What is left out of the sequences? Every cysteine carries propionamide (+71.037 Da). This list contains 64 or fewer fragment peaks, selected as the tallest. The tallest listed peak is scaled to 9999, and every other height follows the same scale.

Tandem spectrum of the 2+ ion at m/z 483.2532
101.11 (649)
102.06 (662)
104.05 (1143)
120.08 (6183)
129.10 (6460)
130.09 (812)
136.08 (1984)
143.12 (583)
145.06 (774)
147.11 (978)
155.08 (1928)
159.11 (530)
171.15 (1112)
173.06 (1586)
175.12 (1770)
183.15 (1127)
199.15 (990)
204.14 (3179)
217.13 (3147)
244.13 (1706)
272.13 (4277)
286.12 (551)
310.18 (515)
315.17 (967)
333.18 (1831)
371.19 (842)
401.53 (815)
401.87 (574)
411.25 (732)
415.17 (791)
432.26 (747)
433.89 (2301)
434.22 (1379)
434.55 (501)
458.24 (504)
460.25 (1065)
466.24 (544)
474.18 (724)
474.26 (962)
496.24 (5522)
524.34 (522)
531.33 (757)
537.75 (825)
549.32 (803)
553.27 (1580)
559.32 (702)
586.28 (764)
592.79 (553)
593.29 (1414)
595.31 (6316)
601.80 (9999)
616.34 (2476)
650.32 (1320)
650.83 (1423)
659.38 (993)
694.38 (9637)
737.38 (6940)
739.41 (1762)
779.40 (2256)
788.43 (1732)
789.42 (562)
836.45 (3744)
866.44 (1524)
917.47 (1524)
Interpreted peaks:
ion	m/z
y1 +K	147.11
y2 +G	204.14
y3 +E	333.18
y4 +Y	496.24
y5 +V	595.31
y6 +V	694.38
b2 +DG	173.06
b3 +V	272.13
b4 +V	371.19
y1-H2O	129.10
y1-NH3	130.09
y3-H2O	315.17
a2	145.06
a3	244.13
imm(K)	101.11
imm(E)	102.06
imm(Y)	136.08
Sequence: DGVVVYEGK 0.99
Backbone bonds with an ion: 7 of 8 | Source protein: Translation initiation factor IF-2 (infB, A0A1M6B4N7) | Position in protein: 794-802 | Neutral mass: 964.492 Da
Probably co-isolated: FPPGMEEQVREK/3 at m/z 482.91, with y3 432.26, y4 531.33, y5 659.38, y6 788.43, y7 917.47

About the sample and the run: The sample was obtained from Desulfofundulus sp. TPOSR. Recorded for this sample: strain: TPOSR (DSM 110707); genome: GCF_011393055.1; material: cells; treatment: lactate (20 mM) as electron donor; time: mid-exponential phase. Proteins were digested with trypsin. Instrument = Orbitrap Exploris 480; fragmentation = HCD.